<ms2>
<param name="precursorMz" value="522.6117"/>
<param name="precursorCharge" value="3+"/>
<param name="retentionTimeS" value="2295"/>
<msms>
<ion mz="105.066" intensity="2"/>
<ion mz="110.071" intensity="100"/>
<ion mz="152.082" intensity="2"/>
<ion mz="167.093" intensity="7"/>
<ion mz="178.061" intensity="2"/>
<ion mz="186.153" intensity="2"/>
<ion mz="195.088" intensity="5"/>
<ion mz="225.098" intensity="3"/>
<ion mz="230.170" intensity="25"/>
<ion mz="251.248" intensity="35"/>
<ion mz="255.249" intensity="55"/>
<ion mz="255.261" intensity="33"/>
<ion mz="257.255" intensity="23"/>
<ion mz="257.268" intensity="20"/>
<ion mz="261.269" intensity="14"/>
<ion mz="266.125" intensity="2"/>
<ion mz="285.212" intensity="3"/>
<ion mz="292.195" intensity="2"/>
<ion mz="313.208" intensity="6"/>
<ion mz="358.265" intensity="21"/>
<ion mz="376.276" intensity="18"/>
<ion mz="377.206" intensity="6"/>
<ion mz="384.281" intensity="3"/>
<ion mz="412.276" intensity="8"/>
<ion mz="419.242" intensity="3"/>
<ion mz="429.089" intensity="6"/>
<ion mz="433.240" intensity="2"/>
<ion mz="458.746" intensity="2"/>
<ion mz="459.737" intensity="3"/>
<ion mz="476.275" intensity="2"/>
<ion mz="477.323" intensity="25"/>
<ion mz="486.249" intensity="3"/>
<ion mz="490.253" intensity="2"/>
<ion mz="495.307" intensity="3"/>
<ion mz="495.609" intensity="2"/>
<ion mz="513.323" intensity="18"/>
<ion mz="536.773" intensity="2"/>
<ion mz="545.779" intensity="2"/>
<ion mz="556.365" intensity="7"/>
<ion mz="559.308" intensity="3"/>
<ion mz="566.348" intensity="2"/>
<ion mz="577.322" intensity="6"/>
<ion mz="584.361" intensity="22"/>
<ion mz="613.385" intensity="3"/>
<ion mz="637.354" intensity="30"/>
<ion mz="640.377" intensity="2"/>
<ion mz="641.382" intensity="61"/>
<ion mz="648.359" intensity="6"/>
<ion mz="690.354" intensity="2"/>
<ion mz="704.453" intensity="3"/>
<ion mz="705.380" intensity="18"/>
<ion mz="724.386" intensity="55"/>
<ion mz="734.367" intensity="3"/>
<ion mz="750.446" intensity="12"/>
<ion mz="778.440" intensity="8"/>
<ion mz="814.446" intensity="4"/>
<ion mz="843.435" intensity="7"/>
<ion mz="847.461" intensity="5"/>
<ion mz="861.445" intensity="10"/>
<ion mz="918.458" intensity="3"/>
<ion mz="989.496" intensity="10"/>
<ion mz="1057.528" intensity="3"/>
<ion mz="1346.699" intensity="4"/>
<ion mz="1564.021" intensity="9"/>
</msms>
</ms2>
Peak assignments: y1 +K(tmt) (376.276), y2 +T (477.323), y3 +C(cam) (637.354), y4 +S (724.386), y5 +H (861.445), y6 +G (918.458), y6^2+ (459.737), y7 +A (989.496), y8^2+ +T (545.779), b1 +(tmt)-M(ox) (377.206), b2 +V (476.275), b3 +T (577.322), b4 +A (648.359), b5 +G (705.380), y1-H2O (358.265), y5-H2O (843.435), y7-H2O^2+ (486.249), y8-H2O^2+ (536.773), b2-CH4SO (412.276), b3-CH4SO (513.323), b3-H2O (559.308), b4-CH4SO (584.361), b5-CH4SO (641.382), b6-CH4SO (778.440), internal GH-CO (167.093), internal GH (195.088), internal HS (225.098), internal AGH (266.125), immonium H (110.071), intact tag (230.170)
Proposed peptide: (tmt)-M(ox)VTAGHSC(cam)TK(tmt)
Chance of being right: 99%
Mods: a TMT 6/10/11-plex tag on the N-terminus, oxidation on M1, carbamidomethylation on C8 and a TMT 6/10/11-plex tag on K10
Theoretical neutral mass: 1564.8107 Da
Error: +1.6 ppm
Order not shown by the fragments: none

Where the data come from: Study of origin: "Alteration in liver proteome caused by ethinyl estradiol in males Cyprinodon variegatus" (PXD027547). The sample analysed here came from Cyprinodon variegatus. Recorded for this sample: run type: fraction series; material: liver; sex: male; TMT mix: 5 ethinyl estradiol 100 ng/L pools and 5 solvent control (DMSO) pools; time: 7 days exposure. The digesting enzyme was trypsin. Spectra from LTQ Orbitrap Elite.